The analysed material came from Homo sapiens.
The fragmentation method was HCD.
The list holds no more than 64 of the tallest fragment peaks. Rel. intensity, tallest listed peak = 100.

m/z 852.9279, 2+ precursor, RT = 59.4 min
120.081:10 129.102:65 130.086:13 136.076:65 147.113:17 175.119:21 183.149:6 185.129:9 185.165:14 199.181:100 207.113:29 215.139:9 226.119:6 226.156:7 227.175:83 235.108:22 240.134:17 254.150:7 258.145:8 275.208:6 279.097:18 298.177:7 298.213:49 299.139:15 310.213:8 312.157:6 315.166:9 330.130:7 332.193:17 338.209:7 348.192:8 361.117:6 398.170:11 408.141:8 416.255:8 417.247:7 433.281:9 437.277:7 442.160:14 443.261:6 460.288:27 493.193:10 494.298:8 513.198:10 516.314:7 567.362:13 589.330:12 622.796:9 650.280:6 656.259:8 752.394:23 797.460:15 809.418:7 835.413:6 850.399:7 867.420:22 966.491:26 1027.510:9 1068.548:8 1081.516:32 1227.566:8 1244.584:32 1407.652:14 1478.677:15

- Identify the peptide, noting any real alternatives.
  LIAYYDVDYEKNAK [99%]

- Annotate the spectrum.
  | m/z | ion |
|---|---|
| 199.181 | a2 |
| 227.175 | b2 |
| 136.076 | Imm-Y |
| 129.102 | y1-H2O |
| 298.213 | b3 |
| 1081.516 | y9 |
| 1244.584 | y10 |
| 207.113 | internal-AY-CO |
| 460.288 | y4 |
| 966.491 | y8 |
| 752.394 | y6 |
| 235.108 | internal-AY |
| 867.420 | y7 |
| 279.097 | internal-YD |
| 332.193 | y3 |
| 240.134 | internal-EK-H2O |
| 147.113 | y1 |
| 1478.677 | y12 |
| 442.160 | internal-YYD |
| 1407.652 | y11 |
| 130.086 | y1-NH3 |
| 589.330 | y5 |
| 398.170 | internal-AYY |
| 493.193 | internal-YDVD |
| 513.198 | internal-AYYD |
| 622.796 | y10^2+ |
| 315.166 | y3-NH3 |
| 185.129 | internal-IA |
| 348.192 | internal-IAY |
| 408.141 | internal-DYE |
| 1227.566 | b10-H2O |
| 258.145 | internal-EK |
| 330.130 | internal-DVD |
| 850.399 | y7-NH3 |
| 443.261 | b4-H2O |

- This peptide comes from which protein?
  Protein disulfide-isomerase A3 (PDIA3, P30101), residues 261 to 274.

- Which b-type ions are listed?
  b2 and b3.

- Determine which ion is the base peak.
  At m/z 199.181: a2, corresponding to the first 2 residues (LI), charge 1+, minus CO.